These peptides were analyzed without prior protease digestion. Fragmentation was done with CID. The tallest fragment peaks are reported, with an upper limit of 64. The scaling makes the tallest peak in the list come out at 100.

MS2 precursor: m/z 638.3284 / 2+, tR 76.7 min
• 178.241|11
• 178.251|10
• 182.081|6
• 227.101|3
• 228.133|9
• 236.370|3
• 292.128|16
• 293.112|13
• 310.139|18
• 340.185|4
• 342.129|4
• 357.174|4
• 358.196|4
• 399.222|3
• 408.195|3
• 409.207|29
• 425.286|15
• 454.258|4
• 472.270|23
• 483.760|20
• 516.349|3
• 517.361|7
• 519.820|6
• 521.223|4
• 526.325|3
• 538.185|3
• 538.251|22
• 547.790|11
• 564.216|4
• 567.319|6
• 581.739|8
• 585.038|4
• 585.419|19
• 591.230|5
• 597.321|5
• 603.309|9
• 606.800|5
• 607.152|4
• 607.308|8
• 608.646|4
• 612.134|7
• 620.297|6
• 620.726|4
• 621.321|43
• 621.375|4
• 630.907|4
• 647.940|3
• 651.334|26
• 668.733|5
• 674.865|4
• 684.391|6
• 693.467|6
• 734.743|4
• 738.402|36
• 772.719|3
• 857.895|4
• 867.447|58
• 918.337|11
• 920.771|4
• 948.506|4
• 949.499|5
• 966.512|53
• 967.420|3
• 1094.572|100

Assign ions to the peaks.
y_1 +Y at 182.08; y_2 +Q at 310.14; y_3 +V at 409.21; y_4 +E at 538.25; y_5 +L at 651.33; b_3 +LPE at 340.19; b_7 at 738.40; b_8 +E at 867.45; b_9 +V at 966.51; b_10 +Q at 1094.57; y_2-H2O at 292.13; y_2-NH3 at 293.11; y_4-NH3 at 521.22; b_6-H2O at 607.31; b_9-H2O at 948.51; int PE at 227.10; int VQ at 228.13; int PED at 342.13; int EVQ at 357.17; int DGLL at 399.22

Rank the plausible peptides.
LPEDGLLEVQY (high, 99%)

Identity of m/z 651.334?
Peak m/z 651.334 -> y_5: the last 5 residues (LEVQY), charge 1+.

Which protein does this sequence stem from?
Nucleoside diphosphate kinase homolog 7 (NME7, Q9Y5B8), residues 359 to 369.

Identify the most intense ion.
You are looking at b_10 at m/z 1094.572, which corresponds to the first 10 residues (LPEDGLLEVQ), charge 1+.